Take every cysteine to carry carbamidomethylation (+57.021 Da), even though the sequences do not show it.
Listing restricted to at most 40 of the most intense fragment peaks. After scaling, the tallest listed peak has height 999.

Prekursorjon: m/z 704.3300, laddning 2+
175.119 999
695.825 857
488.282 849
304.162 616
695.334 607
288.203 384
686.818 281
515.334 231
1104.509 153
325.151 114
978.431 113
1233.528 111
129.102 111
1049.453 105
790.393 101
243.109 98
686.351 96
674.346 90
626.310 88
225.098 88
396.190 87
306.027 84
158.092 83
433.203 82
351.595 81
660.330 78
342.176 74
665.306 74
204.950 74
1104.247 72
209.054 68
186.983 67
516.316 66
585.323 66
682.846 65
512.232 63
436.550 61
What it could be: {"QNVAYNREEER": "90%"}
Formula: C57H90N20O22
Mass error: -6.0 ppm
Intensity explained: 56%
Bond coverage: 5 of 10
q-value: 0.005
From protein: Receptor-interacting serine/threonine-protein kinase 1 (RIPK1, Q13546)
Location: 401-411
Fragment assignments: y1 (175.12) | y2 (304.16) | y3 (433.20) | b2 (243.11) | b3 (342.18) | b9 (1104.51) | y1-NH3 (158.09) | y7-NH3 (978.43) | y8-NH3 (1049.45) | b2-H2O (225.10) | b3-NH3 (325.15) | b4-NH3 (396.19) | precursor-H2O++ (695.33) | precursor-NH3++ (695.83)

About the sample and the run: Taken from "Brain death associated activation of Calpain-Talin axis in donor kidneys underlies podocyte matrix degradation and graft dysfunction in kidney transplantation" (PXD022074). organism=Homo sapiens. The sample: run type: fraction series; material: kidney cortex biopsy, pooled; fraction: gel slice 10. Digestion: trypsin. MS used: Q Exactive HF.